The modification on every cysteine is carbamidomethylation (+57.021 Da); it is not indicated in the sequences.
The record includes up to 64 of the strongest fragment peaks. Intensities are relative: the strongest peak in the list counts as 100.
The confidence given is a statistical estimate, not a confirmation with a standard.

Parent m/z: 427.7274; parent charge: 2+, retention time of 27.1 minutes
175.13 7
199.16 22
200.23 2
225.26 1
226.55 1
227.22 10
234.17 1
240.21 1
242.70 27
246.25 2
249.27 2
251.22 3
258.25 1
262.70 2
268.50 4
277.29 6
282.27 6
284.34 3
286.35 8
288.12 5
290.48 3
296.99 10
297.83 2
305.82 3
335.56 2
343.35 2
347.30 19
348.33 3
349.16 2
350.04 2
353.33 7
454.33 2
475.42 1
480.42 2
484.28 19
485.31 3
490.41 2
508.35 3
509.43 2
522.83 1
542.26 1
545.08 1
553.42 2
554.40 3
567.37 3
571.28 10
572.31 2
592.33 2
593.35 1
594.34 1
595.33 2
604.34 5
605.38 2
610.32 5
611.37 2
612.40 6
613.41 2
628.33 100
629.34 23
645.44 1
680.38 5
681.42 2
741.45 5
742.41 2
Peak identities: 175.13 -> y(1) +R, 347.30 -> y(3) +GD, 484.28 -> y(4) +H, 242.70 -> y(4)^2, 571.28 -> y(5) +S, 628.33 -> y(6) +G, 741.45 -> y(7) +L, 227.22 -> b(2) +LL, 284.34 -> b(3) +G, 508.35 -> b(5) +SH, 680.38 -> b(7) +GD, 610.32 -> y(6)-H2O, 353.33 -> b(4)-H2O, 490.41 -> b(5)-H2O, 199.16 -> a(2), 485.31 -> y(4) 13C, 572.31 -> y(5) 13C, 629.34 -> y(6) 13C, 681.42 -> b(7) 13C, 742.41 -> y(7) 13C
Putative IDs:
1. LLGSHGDR	confident
Modified residues: none
Chemical formula: C35H59N13O12
Calculated monoisotopic mass: 853.4406 Da
Share of listed intensity explained: 71%
Bonds covered: 6 of 7
From protein: Alpha/beta hydrolase (B9G79_07130, A0A1Z3N7A8)
Protein's organism: Bdellovibrio bacteriovorus
Observed mass: 853.440 Da
Order not fixed by the main ion series: G6-D7

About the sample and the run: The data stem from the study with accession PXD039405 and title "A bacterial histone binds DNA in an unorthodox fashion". Sample conditions: organism: Bdellovibrio bacteriovorus; material: cells; extract: sucrose gradient top fraction (soluble cytosolic proteins); method: LTQ Orbitrap Velos, CID, 120 min stepped gradient. Digest: trypsin. Fragmented by CID. Fragments were measured at unit resolution, so match them within 0.5 m/z.